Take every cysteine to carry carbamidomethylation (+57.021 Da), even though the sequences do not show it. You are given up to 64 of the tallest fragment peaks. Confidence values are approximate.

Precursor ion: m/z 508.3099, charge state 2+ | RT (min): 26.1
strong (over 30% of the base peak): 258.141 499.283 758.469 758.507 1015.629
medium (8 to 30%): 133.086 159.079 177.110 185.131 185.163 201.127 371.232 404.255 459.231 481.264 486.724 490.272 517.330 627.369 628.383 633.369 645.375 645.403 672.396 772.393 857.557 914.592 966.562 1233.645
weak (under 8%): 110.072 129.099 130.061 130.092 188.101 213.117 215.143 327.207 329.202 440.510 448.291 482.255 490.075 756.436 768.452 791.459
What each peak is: y4 404.255, y5 517.330, y6 645.403, y7 758.469, y8 857.557, y9 914.592, b2 159.079, b3 258.141, b4 371.232, b5 499.283, b8 756.436, y1-NH3 130.092, y6-H2O 627.369, y6-NH3 628.383, b5-H2O 481.264, b5-NH3 482.255, precursor 1015.629, int LS 201.127
Ranking:
  TGVLQLSGLK (99%)
Calculated mass: 1014.6073 Da | Explained intensity: 57% | Cleavages seen: 7 of 9 | Neutral mass: 1014.605 Da

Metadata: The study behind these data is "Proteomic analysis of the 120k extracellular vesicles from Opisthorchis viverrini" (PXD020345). The sample comes from Opisthorchis viverrini. Vesicles from adult fluke culture medium purified by ultracentrifugation and an iodixanol gradient; trypsin shaving, sonication cargo release, Triton/SDS membrane solubilisation; in-gel digestion (5 slices); Eksigent nanoLC C18, TripleTOF 6600, positive mode, information-dependent acquisition. Sample conditions: material: 120k extracellular vesicles from adult worm excretory/secretory products; medium: RPMI 1640 with 1% glucose; extract: intravesicular cargo proteins (sonication release); fraction: gel slice 5. Digestion protease: trypsin. The data come from TripleTOF 6600.